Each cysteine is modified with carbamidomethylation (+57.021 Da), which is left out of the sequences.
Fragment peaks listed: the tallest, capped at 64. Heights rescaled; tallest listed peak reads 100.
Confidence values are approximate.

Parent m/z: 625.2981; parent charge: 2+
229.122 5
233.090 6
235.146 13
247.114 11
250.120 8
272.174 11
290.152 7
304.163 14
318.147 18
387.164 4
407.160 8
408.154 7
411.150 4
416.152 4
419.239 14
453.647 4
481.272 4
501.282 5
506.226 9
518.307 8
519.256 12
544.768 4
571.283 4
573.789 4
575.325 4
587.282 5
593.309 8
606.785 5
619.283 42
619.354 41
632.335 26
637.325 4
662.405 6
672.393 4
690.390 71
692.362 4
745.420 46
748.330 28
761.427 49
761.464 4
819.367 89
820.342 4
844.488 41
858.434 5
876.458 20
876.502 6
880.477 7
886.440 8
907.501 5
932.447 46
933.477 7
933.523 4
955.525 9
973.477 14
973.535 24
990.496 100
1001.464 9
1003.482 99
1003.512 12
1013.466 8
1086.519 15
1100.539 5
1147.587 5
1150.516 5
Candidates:
1) VM[Oxidation]ALAEWEER, probability 99%
Modifications: oxidation on M2; Calculated mass: 1248.5809 Da; Precursor error: +0.6 ppm; Cleavages seen: 7 of 9; Source protein: thiopurine S-methyltransferase (LOC116047240, A0A8D0D3F8); Position in protein: 39-48
Peaks accounted for:
229.122 5 unassigned
233.090 6 unassigned
235.146 13 unassigned
247.114 11 b_2
250.120 8 unassigned
272.174 11 unassigned
290.152 7 a_3
304.163 14 y_2
318.147 18 b_3
387.164 4 internal-AEW
407.160 8 unassigned
408.154 7 unassigned
411.150 4 unassigned
416.152 4 unassigned
419.239 14 unassigned
453.647 4 unassigned
481.272 4 unassigned
501.282 5 unassigned
506.226 9 unassigned
518.307 8 unassigned
519.256 12 unassigned
544.768 4 unassigned
571.283 4 unassigned
573.789 4 unassigned
575.325 4 unassigned
587.282 5 unassigned
593.309 8 unassigned
606.785 5 unassigned
619.283 42 y_4
619.354 41 unassigned
632.335 26 unassigned
637.325 4 unassigned
662.405 6 unassigned
672.393 4 unassigned
690.390 71 unassigned
692.362 4 unassigned
745.420 46 unassigned
748.330 28 y_5
761.427 49 unassigned
761.464 4 unassigned
819.367 89 y_6
820.342 4 unassigned
844.488 41 unassigned
858.434 5 unassigned
876.458 20 unassigned
876.502 6 unassigned
880.477 7 unassigned
886.440 8 unassigned
907.501 5 unassigned
932.447 46 y_7
933.477 7 unassigned
933.523 4 unassigned
955.525 9 unassigned
973.477 14 unassigned
973.535 24 unassigned
990.496 100 unassigned
1001.464 9 unassigned
1003.482 99 y_8
1003.512 12 unassigned
1013.466 8 unassigned
1086.519 15 y_9-CH4SO
1100.539 5 unassigned
1147.587 5 unassigned
1150.516 5 y_9
Further peaks fit a co-eluting peptide: NYEVILTQDR [z=2] - b_4 506.226, y_5 632.335, y_6 745.420, y_7 844.488, y_8 973.535

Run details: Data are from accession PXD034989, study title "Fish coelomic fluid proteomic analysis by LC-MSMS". Protease: trypsin. Acquired on timsTOF Pro.